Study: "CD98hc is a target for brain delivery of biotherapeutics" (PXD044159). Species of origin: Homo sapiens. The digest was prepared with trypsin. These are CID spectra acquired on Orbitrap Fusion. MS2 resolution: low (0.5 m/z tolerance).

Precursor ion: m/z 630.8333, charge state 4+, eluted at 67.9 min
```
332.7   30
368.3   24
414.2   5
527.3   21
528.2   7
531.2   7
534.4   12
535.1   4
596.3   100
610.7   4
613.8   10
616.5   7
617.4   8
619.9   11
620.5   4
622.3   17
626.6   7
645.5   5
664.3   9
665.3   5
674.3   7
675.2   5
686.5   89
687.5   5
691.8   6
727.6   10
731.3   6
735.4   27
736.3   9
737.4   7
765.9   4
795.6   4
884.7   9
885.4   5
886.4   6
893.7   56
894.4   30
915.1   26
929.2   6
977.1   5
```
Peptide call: [+229.1629]-ALLHAPTGTC[+57.0215]SDGQAHSISLVR
Est. probability: 0.90
Modified residues: a TMT 6/10/11-plex tag on the N-terminus and carbamidomethylation on C10
Mass error: -3.0 ppm
Intensity explained: 58%
Cleavages seen: 7 of 21
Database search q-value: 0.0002
Neutral mass: 2519.304 Da
Annotated peaks: 674.3 -> y6; 534.4 -> y10++; 765.9 -> y14++; 893.7 -> y17++ +PTG; 596.3 -> y17+++; 619.9 -> y18+++ +A; 414.2 -> b2 +[+229.1629]-AL; 527.3 -> b3 +L; 664.3 -> b4 +H; 332.7 -> b4++; 735.4 -> b5 +A; 368.3 -> b5++; 727.6 -> b12++; 915.1 -> b16-H2O++; 528.2 -> b3 isotope; 665.3 -> b4 isotope; 736.3 -> b5 isotope